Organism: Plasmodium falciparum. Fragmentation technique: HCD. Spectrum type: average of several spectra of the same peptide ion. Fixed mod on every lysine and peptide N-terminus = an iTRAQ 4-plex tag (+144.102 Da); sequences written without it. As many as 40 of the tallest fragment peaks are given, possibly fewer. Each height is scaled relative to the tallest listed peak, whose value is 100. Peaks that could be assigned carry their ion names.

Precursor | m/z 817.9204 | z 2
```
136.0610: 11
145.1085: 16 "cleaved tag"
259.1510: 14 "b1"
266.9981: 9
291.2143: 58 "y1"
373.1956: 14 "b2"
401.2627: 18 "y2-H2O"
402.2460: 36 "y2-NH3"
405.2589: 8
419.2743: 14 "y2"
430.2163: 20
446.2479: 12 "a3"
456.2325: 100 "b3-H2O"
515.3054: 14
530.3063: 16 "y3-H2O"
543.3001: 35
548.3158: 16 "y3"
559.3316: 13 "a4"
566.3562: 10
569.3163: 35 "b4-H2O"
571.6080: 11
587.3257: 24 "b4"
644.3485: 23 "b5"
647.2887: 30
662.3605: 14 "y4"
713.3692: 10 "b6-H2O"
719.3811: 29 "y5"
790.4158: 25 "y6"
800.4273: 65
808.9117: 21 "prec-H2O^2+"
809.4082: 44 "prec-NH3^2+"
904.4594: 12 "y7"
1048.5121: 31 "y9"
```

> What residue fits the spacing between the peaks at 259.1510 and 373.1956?
It works out to 114.0446, which fits asparagine (N) (residue mass 114.0429).

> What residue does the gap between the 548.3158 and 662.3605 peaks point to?
Between the peaks lies a gap of 114.0447, matching asparagine (N), for which the residue mass is 114.0429.

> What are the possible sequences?
NNTIGSNAGNEQK [99%]

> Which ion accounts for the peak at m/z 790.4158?
m/z 790.4158 is due to y6, that is, the last 6 residues (AGNEQK), charge 1+.